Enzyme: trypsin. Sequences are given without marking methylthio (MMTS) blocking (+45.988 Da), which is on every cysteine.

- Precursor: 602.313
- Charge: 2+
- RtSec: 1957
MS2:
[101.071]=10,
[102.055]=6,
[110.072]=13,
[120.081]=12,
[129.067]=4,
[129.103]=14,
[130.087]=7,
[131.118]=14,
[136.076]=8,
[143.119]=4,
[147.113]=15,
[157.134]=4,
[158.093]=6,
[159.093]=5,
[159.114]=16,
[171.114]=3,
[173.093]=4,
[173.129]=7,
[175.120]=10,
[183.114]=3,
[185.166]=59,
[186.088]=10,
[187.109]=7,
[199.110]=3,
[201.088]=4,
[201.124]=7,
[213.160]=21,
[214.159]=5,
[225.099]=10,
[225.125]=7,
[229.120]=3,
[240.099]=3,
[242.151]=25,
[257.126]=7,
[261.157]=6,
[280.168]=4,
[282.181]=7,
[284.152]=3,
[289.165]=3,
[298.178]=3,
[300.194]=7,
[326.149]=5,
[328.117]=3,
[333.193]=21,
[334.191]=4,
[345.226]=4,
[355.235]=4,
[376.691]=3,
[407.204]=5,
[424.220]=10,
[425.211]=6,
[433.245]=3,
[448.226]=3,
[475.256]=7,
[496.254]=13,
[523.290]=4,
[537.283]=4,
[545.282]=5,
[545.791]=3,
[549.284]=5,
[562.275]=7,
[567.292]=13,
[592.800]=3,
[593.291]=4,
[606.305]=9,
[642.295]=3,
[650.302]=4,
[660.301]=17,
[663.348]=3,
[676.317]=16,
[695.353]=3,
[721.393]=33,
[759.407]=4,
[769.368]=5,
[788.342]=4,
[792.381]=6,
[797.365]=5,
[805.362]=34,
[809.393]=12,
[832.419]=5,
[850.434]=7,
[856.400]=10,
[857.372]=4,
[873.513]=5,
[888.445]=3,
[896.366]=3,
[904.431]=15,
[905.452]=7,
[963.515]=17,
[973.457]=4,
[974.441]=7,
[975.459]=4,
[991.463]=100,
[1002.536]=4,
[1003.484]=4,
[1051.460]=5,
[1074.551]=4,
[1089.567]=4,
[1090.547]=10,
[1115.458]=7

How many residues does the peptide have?
The peptide has 10 residues.

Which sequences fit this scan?
LVSVENSWNR
Confidence in the match: high
Alternatives: none in contention

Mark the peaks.
mz,ion
102.055,immonium E
158.093,y1-NH3+
159.093,immonium W
175.120,y1+
185.166,a2+
213.160,b2+
282.181,b3-H2O+
289.165,y2+
300.194,b3+
562.275,y4+
676.317,y5+
788.342,y6-NH3+
805.362,y6+
904.431,y7+
973.457,y8-H2O+
974.441,y8-NH3+
991.463,y8+

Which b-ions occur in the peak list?
b2 and b3.